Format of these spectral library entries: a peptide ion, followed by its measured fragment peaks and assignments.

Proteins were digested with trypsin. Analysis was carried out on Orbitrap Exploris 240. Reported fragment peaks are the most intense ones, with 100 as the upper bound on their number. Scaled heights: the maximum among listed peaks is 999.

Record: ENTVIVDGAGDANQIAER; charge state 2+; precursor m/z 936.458
(173.503 86)
(203.084 611)
(204.742 77)
(205.009 81)
(218.536 85)
(227.809 158)
(227.824 835)
(244.093 186) [b2]
(313.984 91)
(314.647 78)
(327.129 463) [b3-H2O]
(328.652 78)
(345.140 446) [b3]
(375.198 204) [y3]
(380.193 100)
(398.201 111)
(426.199 457) [b4-H2O]
(444.208 260) [b4]
(482.740 120)
(801.421 363) [y7]
(973.470 422) [y9]
(1101.525 751) [y11]
(1192.087 93)
(1216.555 907) [y12]
(1315.623 999) [y13]
(1428.705 690) [y14]
(1763.423 104)
P(correct): 99%

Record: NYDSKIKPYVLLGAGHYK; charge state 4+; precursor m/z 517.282
(152.249 25)
(158.481 26)
(159.943 25)
(164.070 24)
(173.128 97)
(175.119 65)
(185.164 34)
(186.989 27)
(188.217 23)
(195.087 26) [GH internal]
(199.181 61)
(201.124 76)
(203.084 191)
(224.121 36) [y3^2]
(227.819 96)
(233.092 143)
(233.128 83) [PY-CO internal]
(250.118 461) [a2]
(261.087 47) [b2-NH3]
(261.124 150) [PY internal]
(278.113 93) [b2]
(278.151 52)
(288.151 65) [y5^2]
(295.151 74)
(301.129 39) [HY internal]
(310.176 76) [y2]
(316.662 99) [y6^2]
(323.147 133) [GAGH internal]
(335.948 27)
(358.152 28) [GHY internal]
(360.194 62) [PYV internal]
(373.203 74) [y7^2]
(376.112 30) [b3-NH3]
(381.171 24)
(382.868 33)
(383.203 34)
(393.141 41) [b3]
(394.754 49)
(402.225 30)
(406.561 41) [y11^3]
(406.856 33)
(421.206 25)
(429.745 40) [y8^2]
(447.235 67) [y3]
(458.215 85)
(469.219 40)
(473.274 45) [PYVL internal]
(486.208 107)
(488.288 83) [KPYV internal]
(492.257 47)
(504.214 52)
(504.258 161) [y4]
(509.312 67)
(529.775 27)
(533.803 51)
(547.799 63)
(552.791 30)
(564.350 66)
(575.295 104) [y5]
(582.808 35)
(590.344 39)
(590.822 34)
(599.292 60)
(601.371 95)
(607.285 64)
(609.335 79) [y11^2]
(614.305 55)
(617.291 45)
(632.249 62)
(632.315 999) [y6]
(644.842 38)
(646.879 37)
(647.368 35)
(651.694 31)
(693.396 65)
(720.368 64)
(721.356 43) [b6]
(745.398 457) [y7]
(745.472 42)
(816.500 54)
(821.452 79)
(832.455 43)
(833.453 121)
(858.482 127) [y8]
(922.498 42)
(929.586 71)
(931.523 177)
(1005.508 32)
(1044.608 134)
(1104.572 54)
(1217.666 59) [y11]
(1230.962 31)
(1622.484 53)
P(correct): 99%

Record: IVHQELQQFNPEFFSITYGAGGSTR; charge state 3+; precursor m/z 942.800
(159.092 407)
(169.097 113)
(173.128 55)
(175.119 101) [y1]
(199.108 134) [PE-CO internal]
(199.181 46)
(200.103 62)
(203.085 280)
(210.026 95)
(212.103 52) [NP internal]
(227.102 282) [PE internal]
(227.815 239)
(228.134 55)
(257.124 55) [QQ internal]
(262.119 106) [FN internal]
(272.176 82)
(283.144 258)
(311.139 113)
(311.173 54)
(317.219 69)
(341.146 67) [NPE internal]
(350.218 100) [b3]
(364.165 67)
(374.172 169) [PEF internal]
(395.167 56) [HQE internal]
(477.241 210) [y5]
(478.277 90) [b4]
(480.283 82)
(488.764 86) [b8^2]
(493.233 86)
(497.217 85)
(528.246 57)
(548.279 130) [y6]
(551.319 112)
(562.300 60) [b9^2]
(605.300 484) [y7]
(607.320 227) [b5]
(610.309 50) [b10-H2O^2]
(611.809 45)
(619.323 71) [b10^2]
(637.784 58)
(646.291 108)
(646.790 230)
(661.333 58)
(696.325 100)
(717.857 71)
(718.359 99)
(720.400 205) [b6]
(732.370 69) [b12^2]
(765.362 62)
(768.363 490) [y8]
(848.472 183)
(853.381 51)
(865.492 69)
(869.411 999) [y9]
(904.429 82)
(906.432 96)
(911.438 49)
(959.494 50) [b8-NH3]
(976.520 307) [b8]
(978.514 57)
(982.499 271) [y10]
(996.163 50)
(1025.485 71)
(1037.489 53)
(1053.512 75)
(1069.526 586) [y11]
(1078.555 72)
(1080.541 66)
(1081.021 60)
(1091.552 73)
(1116.550 71)
(1118.537 60)
(1123.586 184) [b9]
(1182.595 46)
(1183.608 99)
(1192.617 58)
(1207.660 59)
(1216.594 369) [y12]
(1220.612 48) [b10-NH3]
(1237.629 441) [b10]
(1265.610 87)
(1266.614 90)
(1291.574 48)
(1293.584 55)
(1355.729 48)
(1363.667 293) [y13]
(1390.639 52)
(1391.652 116)
(1392.657 136)
(1433.701 186)
(1434.701 224)
(1463.751 65)
(1464.742 71)
(1492.724 64)
(1553.790 49)
(1554.797 84)
(1583.870 50)
(1589.751 190) [y15]
(1622.549 50)
P(correct): 99%

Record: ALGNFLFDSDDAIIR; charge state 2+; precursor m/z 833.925
(157.134 279) [a2]
(172.071 89) [GN internal]
(173.092 25)
(175.119 163) [y1]
(185.128 165) [b2]
(187.144 18)
(193.097 113)
(197.129 19)
(199.181 18)
(201.123 47)
(203.086 80)
(215.139 31)
(217.098 16)
(221.093 34)
(225.197 20)
(227.820 142)
(233.129 32)
(233.165 58) [FL-CO internal]
(234.124 45) [NF-CO internal]
(237.124 17)
(242.150 63) [b3]
(243.134 16)
(244.092 18)
(245.129 21)
(253.190 16)
(259.181 35)
(261.123 20)
(261.160 36) [FL internal]
(262.119 44) [NF internal]
(271.176 34) [y2-NH3]
(274.118 54)
(275.208 24)
(285.156 42) [LGN internal]
(287.176 46)
(288.203 47) [y2]
(291.146 29)
(311.172 82)
(313.153 21)
(319.141 177) [GNF internal]
(332.196 18)
(334.139 17)
(334.176 17)
(339.166 52) [b4-NH3]
(345.156 46)
(355.070 28)
(356.193 79) [b4]
(357.068 18)
(373.151 65)
(375.203 32) [NFL internal]
(387.203 102)
(390.178 36)
(401.287 37) [y3]
(404.228 72)
(415.198 67)
(424.255 16)
(432.225 37) [LGNF internal]
(458.239 149)
(472.287 18)
(472.325 217) [y4]
(475.267 96) [a5]
(486.235 141) [b5-NH3]
(500.285 49)
(503.260 135) [b5]
(570.326 15) [y5-NH3]
(571.323 108)
(587.351 173) [y5]
(599.321 42) [b6-NH3]
(605.309 19)
(616.385 16)
(702.379 57) [y6]
(716.476 24)
(733.372 22)
(744.475 20)
(746.392 15) [b7-NH3]
(764.310 29)
(789.410 342) [y7]
(851.930 22)
(852.436 27)
(887.420 27)
(904.437 504) [y8]
(907.539 20)
(978.576 21)
(979.577 23)
(1010.665 24)
(1033.498 27) [y9-H2O]
(1051.505 999) [y9]
(1061.496 16)
(1073.686 26)
(1114.459 22)
(1157.502 23)
(1164.591 562) [y10]
(1174.579 45)
(1185.507 33)
(1207.652 32)
(1208.637 26)
(1311.656 170) [y11]
(1354.723 28)
(1425.703 22) [y12]
(1465.722 27)
(1482.721 117) [y13]
P(correct): 99%

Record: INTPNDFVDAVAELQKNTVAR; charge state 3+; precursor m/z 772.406
(157.061 166)
(159.092 146)
(171.113 111)
(171.150 126)
(175.119 322) [y1]
(183.113 165)
(185.092 122)
(185.165 115)
(186.124 150)
(187.108 286)
(187.145 283)
(199.181 127)
(200.139 227) [a2]
(201.124 191)
(203.067 140)
(203.085 655)
(210.026 150)
(211.108 213) [b2-NH3]
(212.104 174)
(215.139 292)
(216.098 170)
(227.819 665)
(228.134 999) [b2]
(229.118 183)
(233.165 111)
(242.150 194) [AVA internal]
(243.134 351)
(260.107 204)
(275.208 176)
(275.664 105)
(283.141 144)
(293.113 108)
(316.151 275)
(327.131 231) [PND internal]
(329.182 269) [b3]
(342.177 133)
(389.151 120)
(445.194 130)
(459.329 119)
(474.200 149) [PNDF internal]
(487.182 115)
(549.316 124)
(553.299 120)
(560.317 172) [y5]
(573.303 209)
(620.359 116)
(650.371 166) [y12^2]
(663.015 237) [y18^3]
(686.398 265)
(687.407 356)
(688.294 137) [PNDFVD internal]
(688.406 433) [y6]
(691.023 191)
(696.693 204) [y19^3]
(699.377 116) [y13-NH3^2]
(708.391 160)
(757.422 148) [y14^2]
(757.912 127)
(781.410 116)
(806.421 166)
(816.472 251) [y7]
(830.953 248) [y15^2]
(848.471 267)
(888.472 225) [y16^2]
(913.534 127)
(915.517 144)
(916.527 146)
(920.432 106)
(929.553 241) [y8]
(936.461 124)
(945.489 239) [y17^2]
(960.989 117)
(969.493 121)
(969.965 139)
(977.534 143)
(993.560 206)
(994.016 784) [y18^2]
(1005.463 104)
(1018.566 217)
(1024.560 114)
(1027.479 247)
(1043.557 124)
(1044.550 416) [y19^2]
(1058.597 267) [y9]
(1087.589 114)
(1088.574 131)
(1102.571 145)
(1105.596 690)
(1106.651 112)
(1129.632 642) [y10]
(1204.675 184)
(1228.698 185) [y11]
(1229.717 106)
(1259.659 170)
(1267.617 111)
(1299.749 132) [y12]
(1318.717 151)
(1414.768 393) [y13]
(1448.775 143)
(1612.831 109)
P(correct): 99%

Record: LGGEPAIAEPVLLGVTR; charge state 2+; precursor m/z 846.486
(159.092 105)
(169.097 160)
(171.113 104) [b2]
(175.119 282) [y1]
(177.102 190)
(183.149 86)
(185.389 73)
(186.088 188)
(187.071 80)
(199.181 800)
(200.103 119)
(200.139 449) [a3]
(201.124 103)
(203.085 388)
(205.097 83)
(210.025 85)
(227.175 450)
(227.820 999)
(228.134 271) [b3]
(234.145 161)
(244.092 155) [GGE internal]
(260.197 77)
(282.181 184) [PAI internal]
(284.198 221) [LLG internal]
(297.119 174)
(299.173 136)
(305.182 212)
(311.173 76)
(315.130 189)
(329.181 98)
(353.220 101) [PAIA internal]
(369.178 100)
(403.270 100)
(414.199 119)
(418.267 119)
(438.274 79)
(445.242 76)
(458.234 75)
(482.260 99) [PAIAE internal]
(505.299 256)
(642.816 82)
(643.310 112)
(668.360 231)
(668.904 103)
(797.405 285)
(821.410 117)
(831.449 100)
(854.546 616) [y8]
(868.442 631)
(916.497 86)
(944.535 118)
(945.502 150)
(965.530 157)
(983.592 286) [y9]
(1013.548 178)
(1031.510 201)
(1054.625 526) [y10]
(1058.580 118)
(1111.574 89)
(1129.613 114)
(1145.549 141)
(1146.553 168)
(1167.714 194) [y11]
(1179.671 243)
(1260.582 286)
(1261.570 178)
(1278.730 111)
(1335.811 403) [y13]
(1407.649 96)
(1464.672 301)
(1465.669 398)
P(correct): 99%